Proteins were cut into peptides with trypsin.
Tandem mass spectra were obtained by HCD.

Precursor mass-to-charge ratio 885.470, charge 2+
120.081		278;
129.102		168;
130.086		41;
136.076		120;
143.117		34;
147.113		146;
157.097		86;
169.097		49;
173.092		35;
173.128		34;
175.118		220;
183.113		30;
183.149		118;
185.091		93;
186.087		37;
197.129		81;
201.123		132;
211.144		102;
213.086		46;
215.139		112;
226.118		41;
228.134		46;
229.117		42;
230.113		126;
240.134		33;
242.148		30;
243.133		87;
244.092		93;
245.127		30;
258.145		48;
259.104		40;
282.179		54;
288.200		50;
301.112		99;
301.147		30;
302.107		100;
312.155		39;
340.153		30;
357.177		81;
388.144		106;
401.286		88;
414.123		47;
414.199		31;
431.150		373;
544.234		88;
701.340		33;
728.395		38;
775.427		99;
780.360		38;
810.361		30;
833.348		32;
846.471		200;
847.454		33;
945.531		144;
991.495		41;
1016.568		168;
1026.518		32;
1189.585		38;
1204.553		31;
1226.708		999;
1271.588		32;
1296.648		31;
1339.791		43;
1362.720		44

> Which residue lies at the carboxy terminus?
Residue: arginine (R).

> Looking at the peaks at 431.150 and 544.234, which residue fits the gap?
The peaks are 113.084 apart, matching leucine or isoleucine (L/I) with residue mass 113.084.

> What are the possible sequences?
[Carbamyl]-SGNELPLAVASTADLIR
Certainty: secure, 99%

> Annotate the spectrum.
173.092 -> internal-TA; 175.118 -> y1+; 183.149 -> internal-LP-CO; 201.123 -> internal-DL-CO; 211.144 -> internal-LP; 215.139 -> internal-EL-CO; 229.117 -> internal-DL; 240.134 -> internal-VAS-H2O; 242.148 -> internal-AVA; 243.133 -> internal-EL; 244.092 -> internal-NE; 258.145 -> internal-VAS; 282.179 -> internal-PLA; 288.200 -> y2+; 301.112 -> internal-GNE; 302.107 -> b3+; 357.177 -> internal-NEL; 401.286 -> y3+; 414.123 -> b4-NH3+; 414.199 -> internal-GNEL; 431.150 -> b4+; 544.234 -> b5+; 775.427 -> y7+; 846.471 -> y8+; 945.531 -> y9+; 1016.568 -> y10+; 1226.708 -> y12+; 1339.791 -> y13+

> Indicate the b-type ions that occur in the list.
b3, b4 and b5.